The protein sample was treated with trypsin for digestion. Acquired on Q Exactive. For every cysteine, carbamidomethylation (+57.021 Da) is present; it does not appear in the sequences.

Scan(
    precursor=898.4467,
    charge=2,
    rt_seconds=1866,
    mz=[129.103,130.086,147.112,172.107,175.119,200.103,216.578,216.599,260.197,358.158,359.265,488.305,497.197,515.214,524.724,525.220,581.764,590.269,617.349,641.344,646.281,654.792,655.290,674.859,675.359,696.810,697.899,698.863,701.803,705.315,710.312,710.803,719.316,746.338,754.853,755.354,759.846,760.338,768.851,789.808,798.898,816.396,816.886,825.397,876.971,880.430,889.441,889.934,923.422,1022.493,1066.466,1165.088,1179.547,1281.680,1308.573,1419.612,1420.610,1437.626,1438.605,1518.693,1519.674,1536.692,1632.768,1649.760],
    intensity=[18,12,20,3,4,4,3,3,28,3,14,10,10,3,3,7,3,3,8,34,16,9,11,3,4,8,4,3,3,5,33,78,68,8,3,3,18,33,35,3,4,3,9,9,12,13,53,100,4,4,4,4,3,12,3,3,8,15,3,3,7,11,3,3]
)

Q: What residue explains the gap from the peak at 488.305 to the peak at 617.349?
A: The gap is 129.044, which matches glutamate (E), residue mass 129.043.

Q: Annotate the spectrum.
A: 147.11 y1, 260.20 y2, 359.27 y3, 488.31 y4, 617.35 y5, 1281.68 y10, 641.34 y10 2+, 698.86 y11 2+, 798.90 y13 2+, 200.10 b2, 515.21 b5, 1066.47 b9, 1179.55 b10, 590.27 b10 2+, 1308.57 b11, 654.79 b11 2+, 1437.63 b12, 719.32 b12 2+, 1536.69 b13, 768.85 b13 2+, 1649.76 b14, 825.40 b14 2+, 129.10 y1-H2O, 130.09 y1-NH3, 497.20 b5-H2O, 524.72 b9-H2O 2+, 525.22 b9-NH3 2+, 581.76 b10-NH3 2+, 646.28 b11-NH3 2+, 1419.61 b12-H2O, 1420.61 b12-NH3, 710.31 b12-H2O 2+, 710.80 b12-NH3 2+, 1518.69 b13-H2O, 1519.67 b13-NH3, 759.85 b13-H2O 2+, 760.34 b13-NH3 2+, 1632.77 b14-NH3, 816.40 b14-H2O 2+, 816.89 b14-NH3 2+, 172.11 a2, 889.44 parent-H2O 2+, 889.93 parent-NH3 2+, 358.16 EEV internal, 655.29 b11 2+ 13C

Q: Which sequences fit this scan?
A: QAAEDHREEIEEVLK 99%

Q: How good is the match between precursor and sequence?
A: Error +2.2 ppm vs. calculated m/z 898.4447.

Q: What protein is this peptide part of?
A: Cell division protein FtsZ (ftsZ, Q0RNN7), residues 117 to 131.

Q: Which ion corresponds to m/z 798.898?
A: mz=798.898; ion=y13 2+; description=the last 13 residues (AEDHREEIEEVLK), charge 2+

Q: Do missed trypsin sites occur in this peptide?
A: It contains 1, located after R7.